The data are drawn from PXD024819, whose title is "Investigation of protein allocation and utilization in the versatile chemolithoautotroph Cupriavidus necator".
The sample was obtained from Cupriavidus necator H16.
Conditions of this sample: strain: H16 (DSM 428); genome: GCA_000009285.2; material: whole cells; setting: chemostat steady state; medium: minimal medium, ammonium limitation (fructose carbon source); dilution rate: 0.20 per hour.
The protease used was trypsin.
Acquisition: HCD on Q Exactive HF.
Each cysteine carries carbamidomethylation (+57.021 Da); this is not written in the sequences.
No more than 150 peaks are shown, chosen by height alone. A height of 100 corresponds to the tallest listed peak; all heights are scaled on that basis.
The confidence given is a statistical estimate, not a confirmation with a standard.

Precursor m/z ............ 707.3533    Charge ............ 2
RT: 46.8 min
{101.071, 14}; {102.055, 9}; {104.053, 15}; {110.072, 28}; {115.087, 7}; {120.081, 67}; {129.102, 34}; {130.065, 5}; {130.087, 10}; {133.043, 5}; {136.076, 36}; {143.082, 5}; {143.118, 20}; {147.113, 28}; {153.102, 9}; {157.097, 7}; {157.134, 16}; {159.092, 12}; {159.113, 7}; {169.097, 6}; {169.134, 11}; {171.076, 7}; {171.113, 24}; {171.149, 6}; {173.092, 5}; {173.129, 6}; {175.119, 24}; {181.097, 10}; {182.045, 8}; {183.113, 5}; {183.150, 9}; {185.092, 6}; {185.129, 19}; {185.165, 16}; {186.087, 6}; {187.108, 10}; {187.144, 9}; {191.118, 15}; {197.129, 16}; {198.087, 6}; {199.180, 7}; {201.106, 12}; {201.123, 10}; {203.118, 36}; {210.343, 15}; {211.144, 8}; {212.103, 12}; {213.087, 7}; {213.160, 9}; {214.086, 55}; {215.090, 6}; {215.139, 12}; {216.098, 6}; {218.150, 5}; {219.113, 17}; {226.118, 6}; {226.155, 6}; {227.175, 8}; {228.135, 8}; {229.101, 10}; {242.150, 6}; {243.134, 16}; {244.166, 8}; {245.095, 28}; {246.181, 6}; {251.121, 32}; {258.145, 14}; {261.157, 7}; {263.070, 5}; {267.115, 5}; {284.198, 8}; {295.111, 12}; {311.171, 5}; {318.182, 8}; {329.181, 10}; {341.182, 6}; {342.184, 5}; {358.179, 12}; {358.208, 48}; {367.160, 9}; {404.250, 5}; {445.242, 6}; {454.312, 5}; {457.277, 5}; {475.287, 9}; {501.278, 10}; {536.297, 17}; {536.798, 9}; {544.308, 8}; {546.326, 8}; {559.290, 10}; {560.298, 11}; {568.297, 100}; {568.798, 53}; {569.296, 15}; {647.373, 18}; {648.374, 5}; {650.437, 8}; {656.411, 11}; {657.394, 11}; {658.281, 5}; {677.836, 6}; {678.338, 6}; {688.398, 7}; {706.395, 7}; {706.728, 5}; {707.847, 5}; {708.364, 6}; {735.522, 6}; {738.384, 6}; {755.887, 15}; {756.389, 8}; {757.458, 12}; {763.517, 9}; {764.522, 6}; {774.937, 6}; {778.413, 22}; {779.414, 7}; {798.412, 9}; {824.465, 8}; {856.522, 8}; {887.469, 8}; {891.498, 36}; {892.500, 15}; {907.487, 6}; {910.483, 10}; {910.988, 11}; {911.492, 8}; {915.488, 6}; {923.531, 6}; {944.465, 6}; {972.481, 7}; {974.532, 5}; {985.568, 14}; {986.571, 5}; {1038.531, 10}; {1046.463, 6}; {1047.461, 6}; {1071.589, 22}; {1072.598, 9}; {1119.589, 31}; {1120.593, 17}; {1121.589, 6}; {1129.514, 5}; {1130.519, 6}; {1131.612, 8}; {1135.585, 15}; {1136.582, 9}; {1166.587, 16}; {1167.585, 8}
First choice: FMPM(+15.99)LMTAAGTVK
Certainty: 0.80
Other candidates: FM(+15.99)PMLMTAAGTVK, probability 0.20
These differ only in where the modification sits.
Observed mass: 1412.692 Da
Annotation (first sequence): y(11)²⁺ 568.30 | Imm-F 120.08 | y(11)²⁺ M+1 568.80 | y(9) 891.50 | y(1)-H2O 129.10 | a(2) 251.12 | y(1) 147.11 | y(11)-CH4SO 1071.59 | y(8) 778.41 | y(7) 647.37 | y(11)-CH4SO²⁺ 536.30 | y(11) 1135.59 | y(9) M+1 892.50 | Imm-M 104.05 | y(11)²⁺ M+2 569.30 | int GTV 258.15 | int PM(+15.99)L 358.18 | int AGTV 329.18 | y(10) 1038.53 | y(11)-H2O²⁺ 559.29 | y(1)-NH3 130.09 | y(11) M+1 1136.58 | y(5) 475.29 | y(11)-CH4SO²⁺ M+1 536.80 | y(11)-CH4SO M+1 1072.60 | y(6) 546.33 | y(8) M+1 779.41 | y(2) 246.18 | y(5)-H2O 457.28 | y(7) M+1 648.37 | y(4) 404.25 | y(10)-CH4SO 974.53